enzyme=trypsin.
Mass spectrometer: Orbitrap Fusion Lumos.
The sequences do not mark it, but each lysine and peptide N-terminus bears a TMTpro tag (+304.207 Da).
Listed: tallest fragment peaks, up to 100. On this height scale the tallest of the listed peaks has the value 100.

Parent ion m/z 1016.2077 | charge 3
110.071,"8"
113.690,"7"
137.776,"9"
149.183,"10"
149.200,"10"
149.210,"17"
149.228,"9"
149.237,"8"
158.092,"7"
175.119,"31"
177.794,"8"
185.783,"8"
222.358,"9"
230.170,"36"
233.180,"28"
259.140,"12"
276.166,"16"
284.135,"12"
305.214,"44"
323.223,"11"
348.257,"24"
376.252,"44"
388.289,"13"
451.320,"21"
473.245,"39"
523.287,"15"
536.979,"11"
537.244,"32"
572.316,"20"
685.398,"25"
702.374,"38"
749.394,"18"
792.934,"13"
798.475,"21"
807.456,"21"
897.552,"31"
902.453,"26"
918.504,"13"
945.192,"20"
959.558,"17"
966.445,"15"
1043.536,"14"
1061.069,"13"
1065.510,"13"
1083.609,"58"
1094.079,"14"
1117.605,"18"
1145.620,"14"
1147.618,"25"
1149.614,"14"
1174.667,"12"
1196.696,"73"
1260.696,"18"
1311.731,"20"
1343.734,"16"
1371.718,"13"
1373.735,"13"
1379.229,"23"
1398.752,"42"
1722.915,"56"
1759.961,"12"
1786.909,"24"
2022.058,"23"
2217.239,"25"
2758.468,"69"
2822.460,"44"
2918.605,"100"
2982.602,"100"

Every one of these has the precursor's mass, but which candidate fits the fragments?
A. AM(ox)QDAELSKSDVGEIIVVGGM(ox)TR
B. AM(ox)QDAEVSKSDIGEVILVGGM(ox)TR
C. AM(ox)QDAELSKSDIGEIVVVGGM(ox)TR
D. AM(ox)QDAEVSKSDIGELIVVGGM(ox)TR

Pick B, AM(ox)QDAEVSKSDIGEVILVGGM(ox)TR. Matched b and y ions: 8 for A, 14 for B, 6 for C and 12 for D.

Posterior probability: 0.99
Ion assignments: y1 at 175.119, y2 at 276.166, y5 at 537.244, y7 at 749.394, y11 at 1147.618, y12 at 1260.696, b1 at 376.252, b2 at 523.287, b6 at 966.445, b7 at 1065.510, b9++ at 792.934, b11 at 1786.909, b14++ at 1043.536, b16++ at 1149.614, y1-NH3 at 158.092, y2-NH3 at 259.140, y5-CH4SO at 473.245, y6-CH4SO at 572.316, y7-CH4SO at 685.398, y9-CH4SO at 897.552, y11-CH4SO at 1083.609, y12-CH4SO at 1196.696, y13-CH4SO at 1311.731, y14-CH4SO at 1398.752, y19-CH4SO at 2217.239, b4-CH4SO at 702.374, b6-CH4SO at 902.453, b11-CH4SO at 1722.915, b14-CH4SO at 2022.058, a1 at 348.257, intact tag at 305.214